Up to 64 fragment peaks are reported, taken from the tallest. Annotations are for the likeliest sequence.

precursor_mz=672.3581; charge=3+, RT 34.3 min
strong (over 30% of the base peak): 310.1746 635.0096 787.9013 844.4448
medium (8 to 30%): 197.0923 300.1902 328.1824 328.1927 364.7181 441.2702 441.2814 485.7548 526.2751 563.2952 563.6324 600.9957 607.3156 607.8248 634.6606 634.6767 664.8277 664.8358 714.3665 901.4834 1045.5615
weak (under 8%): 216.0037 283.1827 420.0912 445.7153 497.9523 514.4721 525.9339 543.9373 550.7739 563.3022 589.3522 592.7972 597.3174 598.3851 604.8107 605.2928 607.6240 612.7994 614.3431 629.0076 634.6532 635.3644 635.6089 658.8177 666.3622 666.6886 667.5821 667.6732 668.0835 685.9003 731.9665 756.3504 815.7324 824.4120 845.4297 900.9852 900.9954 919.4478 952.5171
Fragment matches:
598.3851,y5
485.7548,y8(2+) +NEE
607.3156,y10(2+) +KD
664.8277,y11(2+) +D
714.3665,y12(2+) +V
787.9013,y13(2+) +F
844.4448,y14(2+) +I
563.2952,y14(3+)
900.9852,y15(2+) +L
600.9957,y15(3+)
634.6767,y16(3+) +T
328.1824,b3 +[Acetyl]-ATL
441.2702,b4 +I
1045.5615,b9
197.0923,b2-H2O
310.1746,b3-H2O
300.1902,a3
666.3622,prec-H2O(3+)
666.6886,prec-NH3(3+)
635.0096,y16(3+) M+1
901.4834,y15(2+) M+1
Call: [Acetyl]-ATLIFVDKDNEEPGRRL
Estimated confidence: confident, 99%
Modifications: acetylation on the N-terminus; Formula: C88H143N25O29; Precursor error: +2.0 ppm; Bond coverage: 9 of 16; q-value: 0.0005; From protein: Securin (Pttg1, Q9CQJ7); Residues: 2-18

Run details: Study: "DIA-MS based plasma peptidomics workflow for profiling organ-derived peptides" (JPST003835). Sample organism: Mus musculus. Sample details: material: plasma; extract: endogenous peptide extract. The spectra come from peptides that were not subjected to protease digestion. Instrument | timsTOF HT.